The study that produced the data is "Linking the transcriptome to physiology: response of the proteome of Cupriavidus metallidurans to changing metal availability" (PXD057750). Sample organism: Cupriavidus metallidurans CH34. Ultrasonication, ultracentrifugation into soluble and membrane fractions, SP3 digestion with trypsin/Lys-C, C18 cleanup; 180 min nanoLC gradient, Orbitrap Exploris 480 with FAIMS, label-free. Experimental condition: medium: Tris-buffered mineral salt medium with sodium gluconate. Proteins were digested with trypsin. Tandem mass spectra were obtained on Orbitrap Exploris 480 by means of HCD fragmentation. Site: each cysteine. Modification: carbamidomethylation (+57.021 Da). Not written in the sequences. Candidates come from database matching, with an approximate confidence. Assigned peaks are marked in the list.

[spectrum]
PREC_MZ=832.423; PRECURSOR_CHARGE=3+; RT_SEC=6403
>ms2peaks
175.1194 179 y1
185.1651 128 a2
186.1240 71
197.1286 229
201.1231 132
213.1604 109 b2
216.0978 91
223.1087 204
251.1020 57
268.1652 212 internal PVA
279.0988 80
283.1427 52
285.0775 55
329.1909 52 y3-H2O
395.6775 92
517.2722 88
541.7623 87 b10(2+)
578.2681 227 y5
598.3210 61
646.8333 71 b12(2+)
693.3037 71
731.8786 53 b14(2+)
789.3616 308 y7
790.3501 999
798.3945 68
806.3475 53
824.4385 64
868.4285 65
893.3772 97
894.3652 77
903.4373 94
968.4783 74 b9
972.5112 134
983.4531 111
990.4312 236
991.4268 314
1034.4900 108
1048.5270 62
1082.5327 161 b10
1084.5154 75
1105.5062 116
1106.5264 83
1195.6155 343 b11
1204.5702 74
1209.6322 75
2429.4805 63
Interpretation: VLDYPTHAANLPVAMIPNCAATR
Conf.: 90%
Alternative assignments: none close
Molecular formula: C109H175N31O32S2
Cleavages seen: 9 of 22
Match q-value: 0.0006
Observed mass: 2494.247 Da
Order not shown by the fragments: V1-L2, D3-A9, V13-A14, M15-I16, P17-N18, C19-T22